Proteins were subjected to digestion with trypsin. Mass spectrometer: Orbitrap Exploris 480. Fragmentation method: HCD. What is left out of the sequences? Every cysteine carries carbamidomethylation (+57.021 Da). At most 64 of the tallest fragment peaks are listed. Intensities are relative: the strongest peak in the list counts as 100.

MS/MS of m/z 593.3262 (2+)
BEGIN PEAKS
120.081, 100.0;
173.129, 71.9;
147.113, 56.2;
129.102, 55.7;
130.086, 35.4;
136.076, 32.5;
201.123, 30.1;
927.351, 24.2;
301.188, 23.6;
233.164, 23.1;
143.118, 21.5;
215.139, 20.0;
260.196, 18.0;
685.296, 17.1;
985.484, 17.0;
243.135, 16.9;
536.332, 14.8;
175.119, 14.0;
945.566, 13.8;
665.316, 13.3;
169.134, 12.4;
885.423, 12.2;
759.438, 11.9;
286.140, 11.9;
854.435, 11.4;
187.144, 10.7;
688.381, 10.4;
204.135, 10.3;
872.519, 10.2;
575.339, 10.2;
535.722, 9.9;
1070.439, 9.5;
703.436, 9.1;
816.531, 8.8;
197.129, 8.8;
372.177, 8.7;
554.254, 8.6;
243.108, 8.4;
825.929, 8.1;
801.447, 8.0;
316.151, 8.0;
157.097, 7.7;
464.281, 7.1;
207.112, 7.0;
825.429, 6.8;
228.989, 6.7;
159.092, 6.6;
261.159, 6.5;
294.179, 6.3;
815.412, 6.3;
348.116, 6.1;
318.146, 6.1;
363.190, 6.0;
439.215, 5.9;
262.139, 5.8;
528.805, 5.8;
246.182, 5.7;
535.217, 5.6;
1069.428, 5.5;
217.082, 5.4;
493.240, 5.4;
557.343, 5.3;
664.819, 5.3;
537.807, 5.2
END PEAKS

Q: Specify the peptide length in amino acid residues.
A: It contains 11 residues.

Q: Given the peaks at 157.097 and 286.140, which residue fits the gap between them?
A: Difference 129.043, in line with glutamate (E) (residue mass 129.043).

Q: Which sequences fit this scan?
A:
  VGEVLAIQDNK (high, 99%)

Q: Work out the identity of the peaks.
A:
- 129.102: a2
- 130.086: y1-NH3
- 147.113: y1
- 157.097: b2
- 261.159: y2
- 286.140: b3
- 801.447: y7

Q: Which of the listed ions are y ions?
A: y1, y2 and y7.

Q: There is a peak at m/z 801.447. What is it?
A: Ion y7 is the peak at m/z 801.447: the last 7 residues (LAIQDNK), charge 1+.